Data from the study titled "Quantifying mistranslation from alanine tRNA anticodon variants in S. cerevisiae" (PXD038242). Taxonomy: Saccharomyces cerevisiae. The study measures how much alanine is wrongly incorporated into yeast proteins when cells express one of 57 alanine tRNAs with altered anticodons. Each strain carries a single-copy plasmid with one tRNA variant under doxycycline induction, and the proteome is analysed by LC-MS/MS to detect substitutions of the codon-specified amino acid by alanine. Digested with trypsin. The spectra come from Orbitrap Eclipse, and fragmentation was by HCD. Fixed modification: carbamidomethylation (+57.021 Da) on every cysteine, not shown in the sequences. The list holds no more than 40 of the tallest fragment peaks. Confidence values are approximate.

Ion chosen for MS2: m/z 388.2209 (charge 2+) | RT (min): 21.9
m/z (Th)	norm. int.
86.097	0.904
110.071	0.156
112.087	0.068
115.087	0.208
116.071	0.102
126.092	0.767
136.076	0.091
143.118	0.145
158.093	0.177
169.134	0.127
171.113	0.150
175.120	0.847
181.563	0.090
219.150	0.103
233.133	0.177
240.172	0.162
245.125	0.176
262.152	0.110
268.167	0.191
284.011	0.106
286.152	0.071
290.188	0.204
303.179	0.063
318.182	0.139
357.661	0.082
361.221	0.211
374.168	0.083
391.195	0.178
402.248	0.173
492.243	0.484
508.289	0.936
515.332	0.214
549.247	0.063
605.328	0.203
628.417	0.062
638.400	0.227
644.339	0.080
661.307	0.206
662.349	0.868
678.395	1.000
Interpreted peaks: imm(L/I) = 86.097 | imm(R-NH3) = 112.087 | a2 = 143.118 | y1-NH3 = 158.093 | b2 = 171.113 | y1 = 175.120 | y2-H2O = 286.152 | y3-NH3 = 374.168 | y3 = 391.195 | y4 = 492.243 | y5 = 605.328 | y6-H2O = 644.339 | y6 = 662.349
Proposed sequence: LGLTSER (99%)
Modified residues: none
Theoretical neutral mass: 774.4236 Da
Intensity explained: 41%
From protein: Pro-apoptotic serine protease NMA111 (NMA111, P53920)